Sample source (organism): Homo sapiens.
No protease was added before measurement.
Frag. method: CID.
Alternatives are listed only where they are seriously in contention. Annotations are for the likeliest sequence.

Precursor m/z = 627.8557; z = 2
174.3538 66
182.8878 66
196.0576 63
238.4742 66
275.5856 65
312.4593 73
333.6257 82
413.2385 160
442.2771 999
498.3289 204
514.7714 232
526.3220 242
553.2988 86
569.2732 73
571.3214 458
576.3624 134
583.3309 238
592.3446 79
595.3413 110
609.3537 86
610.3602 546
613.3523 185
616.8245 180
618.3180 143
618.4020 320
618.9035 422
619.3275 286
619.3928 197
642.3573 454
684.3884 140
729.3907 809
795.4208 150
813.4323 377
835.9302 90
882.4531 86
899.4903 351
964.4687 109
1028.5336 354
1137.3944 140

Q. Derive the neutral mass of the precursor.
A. Using (m/z − 1.00728) × 2, the mass is 1253.697 Da.

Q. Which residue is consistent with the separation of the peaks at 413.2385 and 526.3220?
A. A gap of 113.0835 fits leucine or isoleucine (L/I), residue mass 113.0841.

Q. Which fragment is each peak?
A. 442.2771 y4, 571.3214 y5 +E, 642.3573 y6 +A, 729.3907 y7 +S, 899.4903 y9 +GL, 1028.5336 y10 +E, 514.7714 y10++, 413.2385 b4, 526.3220 b5 +L, 613.3523 b6 +S, 684.3884 b7 +A, 813.4323 b8 +E, 583.3309 b11++ +PRV, 595.3413 b6-H2O, 795.4208 b8-H2O, 498.3289 a5

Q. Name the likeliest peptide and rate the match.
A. LIEGLSAEPRVA
Match confidence: almost certain

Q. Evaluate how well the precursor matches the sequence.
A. Compared with the calculated m/z (627.8563), the error amounts to -0.9 ppm.

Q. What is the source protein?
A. Importin subunit beta-1 (KPNB1, Q14974), residues 456 to 467.

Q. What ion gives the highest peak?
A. The peak at m/z 442.2771 is y4: the last 4 residues (PRVA), charge 1+.

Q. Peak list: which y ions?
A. y4, y5, y6, y7, y9 and y10.